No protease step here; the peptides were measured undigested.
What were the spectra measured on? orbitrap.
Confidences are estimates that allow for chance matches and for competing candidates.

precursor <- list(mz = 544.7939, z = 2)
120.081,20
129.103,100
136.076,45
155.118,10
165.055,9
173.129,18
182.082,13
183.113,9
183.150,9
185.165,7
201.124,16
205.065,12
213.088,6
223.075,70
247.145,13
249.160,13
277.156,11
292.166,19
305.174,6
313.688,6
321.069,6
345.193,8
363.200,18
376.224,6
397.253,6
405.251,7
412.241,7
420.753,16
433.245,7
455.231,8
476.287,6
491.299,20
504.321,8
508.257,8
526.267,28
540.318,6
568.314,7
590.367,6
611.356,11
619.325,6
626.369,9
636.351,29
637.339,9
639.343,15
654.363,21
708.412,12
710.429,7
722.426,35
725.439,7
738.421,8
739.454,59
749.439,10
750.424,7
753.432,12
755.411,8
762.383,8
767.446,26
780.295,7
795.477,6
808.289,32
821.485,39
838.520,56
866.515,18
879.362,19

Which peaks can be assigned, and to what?
136.076,imm. Y
183.113,b2-NH3
205.065,y2-H2O
223.075,y2
345.193,b3-H2O
363.200,b3
376.224,YIV internal
405.251,KYI internal
455.231,YKY internal
491.299,b4
504.321,KYIV internal
526.267,AYKY internal
568.314,YKYI internal
626.369,a5
636.351,b5-H2O
637.339,b5-NH3
654.363,b5
739.454,a6
749.439,b6-H2O
750.424,b6-NH3
767.446,b6
838.520,a7
866.515,b7

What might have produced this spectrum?
#1 KAYKYIVTC - confident